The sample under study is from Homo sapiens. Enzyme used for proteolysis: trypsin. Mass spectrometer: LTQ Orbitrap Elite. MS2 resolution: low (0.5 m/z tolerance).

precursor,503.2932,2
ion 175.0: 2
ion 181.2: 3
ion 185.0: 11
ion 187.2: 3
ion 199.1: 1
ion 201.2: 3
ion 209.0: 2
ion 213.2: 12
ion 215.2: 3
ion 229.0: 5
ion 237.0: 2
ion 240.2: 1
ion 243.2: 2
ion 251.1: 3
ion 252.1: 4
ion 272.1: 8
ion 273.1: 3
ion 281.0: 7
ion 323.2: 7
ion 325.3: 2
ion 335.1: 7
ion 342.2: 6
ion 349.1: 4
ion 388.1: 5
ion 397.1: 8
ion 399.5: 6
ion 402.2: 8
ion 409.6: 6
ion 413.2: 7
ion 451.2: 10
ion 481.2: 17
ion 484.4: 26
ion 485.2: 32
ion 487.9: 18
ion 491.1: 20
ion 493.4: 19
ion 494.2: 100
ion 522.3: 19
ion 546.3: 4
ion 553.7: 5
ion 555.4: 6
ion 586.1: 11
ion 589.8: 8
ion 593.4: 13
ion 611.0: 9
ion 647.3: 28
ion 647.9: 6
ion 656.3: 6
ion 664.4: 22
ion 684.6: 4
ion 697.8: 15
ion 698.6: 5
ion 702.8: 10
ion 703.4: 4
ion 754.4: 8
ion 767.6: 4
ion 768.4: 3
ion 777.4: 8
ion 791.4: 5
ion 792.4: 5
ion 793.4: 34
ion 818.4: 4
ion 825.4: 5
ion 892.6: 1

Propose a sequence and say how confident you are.
VLEAAAQAAR(+6)
Estimated confidence: 99%

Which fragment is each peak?
y1	181.2
a2	185.0
b2	213.2
y2	252.1
y3	323.2
b3	342.2
b4	413.2
y4	451.2
b5	484.4
prec-H2O^2	494.2
y5	522.3
b6	555.4
y6	593.4
y7-NH3	647.3
y7	664.4
b8	754.4
y8	793.4
b9	825.4

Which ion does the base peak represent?
m/z 494.2, ion prec-H2O^2, the whole peptide after loss of water.

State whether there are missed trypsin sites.
There are none.